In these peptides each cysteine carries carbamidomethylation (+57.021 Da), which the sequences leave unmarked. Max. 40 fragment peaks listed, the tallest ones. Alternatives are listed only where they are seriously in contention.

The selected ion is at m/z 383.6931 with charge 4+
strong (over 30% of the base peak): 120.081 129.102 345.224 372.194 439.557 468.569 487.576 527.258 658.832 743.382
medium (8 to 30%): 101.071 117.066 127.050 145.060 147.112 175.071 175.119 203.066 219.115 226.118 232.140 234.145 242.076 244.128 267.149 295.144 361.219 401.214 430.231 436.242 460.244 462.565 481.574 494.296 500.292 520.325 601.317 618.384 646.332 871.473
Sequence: AGSDSDKKPWDLGR
ID confidence: 99%
Mods: none | Elemental formula: C65H102N20O23 | Calculated monoisotopic mass: 1530.7427 Da | Matched intensity: 61% | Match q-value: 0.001 | Source protein: NADH:ubiquinone oxidoreductase intermediate-associated protein 30 domain-containing protein (AXG93_3658s1030, A0A176VM39) | Residues: 74-87 | Organism: Marchantia polymorpha | Measured neutral mass: 1530.743 Da
Fragment ions:
- 101.071: a2
- 117.066: internal GS-CO
- 127.050: internal GS-H2O
- 145.060: internal GS
- 175.071: internal SD-CO
- 175.119: y1
- 203.066: internal SD
- 232.140: y2
- 244.128: internal DK
- 345.224: y3
- 372.194: y6 2+
- 401.214: y10 3+
- 436.242: y7 2+
- 439.557: y11 3+
- 468.569: y12 3+
- 487.576: y13 3+
- 500.292: y8 2+
- 527.258: internal KPWD
- 601.317: y10 2+
- 646.332: y5
- 658.832: y11 2+
- 743.382: y6
- 871.473: y7

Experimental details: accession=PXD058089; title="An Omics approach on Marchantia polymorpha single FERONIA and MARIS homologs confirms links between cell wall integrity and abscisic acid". Species: Marchantia polymorpha. Experimental condition: run type: fraction series; material: thallus with rhizoids; pooled conditions: Tak-1, Tak-2, Mpfer-1, Mpmri-1; extract: strong cation exchange fractionation; fraction: SCX fraction 8. The protease used was trypsin. MS instrument: Q Exactive Plus | fragmentation: HCD.